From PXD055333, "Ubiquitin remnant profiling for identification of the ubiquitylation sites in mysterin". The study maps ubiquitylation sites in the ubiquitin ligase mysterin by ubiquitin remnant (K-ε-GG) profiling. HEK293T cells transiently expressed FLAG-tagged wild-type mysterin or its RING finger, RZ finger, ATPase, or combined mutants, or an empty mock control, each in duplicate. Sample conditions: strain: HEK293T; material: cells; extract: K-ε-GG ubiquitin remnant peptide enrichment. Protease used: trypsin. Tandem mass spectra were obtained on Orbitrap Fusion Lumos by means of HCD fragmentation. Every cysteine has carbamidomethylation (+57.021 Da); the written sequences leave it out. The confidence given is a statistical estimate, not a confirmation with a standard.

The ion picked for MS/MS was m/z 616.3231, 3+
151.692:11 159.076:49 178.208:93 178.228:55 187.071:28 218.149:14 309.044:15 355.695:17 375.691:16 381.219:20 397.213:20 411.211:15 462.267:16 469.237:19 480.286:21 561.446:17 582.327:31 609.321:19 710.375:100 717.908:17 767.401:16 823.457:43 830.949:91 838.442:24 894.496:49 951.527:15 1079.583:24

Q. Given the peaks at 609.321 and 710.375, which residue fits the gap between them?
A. The match is threonine (T): gap 101.054, residue mass 101.048.

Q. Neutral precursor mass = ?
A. 1845.947 Da, where the mass equals 3 times (m/z − 1.00728).

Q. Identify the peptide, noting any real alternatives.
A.
* GEPEK(+114.04)LGQALTEVYAK	99%

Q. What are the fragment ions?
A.
a(2)	159.08
b(2)	187.07
y(2)	218.15
y(6)^2+	355.70
b(6)-H2O^2+	375.69
y(3)	381.22
y(4)	480.29
internal-PEK(+114.04)L	582.33
y(5)	609.32
y(6)	710.38
y(12)^2+	717.91
y(7)	823.46
y(14)^2+	830.95
y(8)	894.50
y(10)	1079.58

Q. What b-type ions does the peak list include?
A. b2.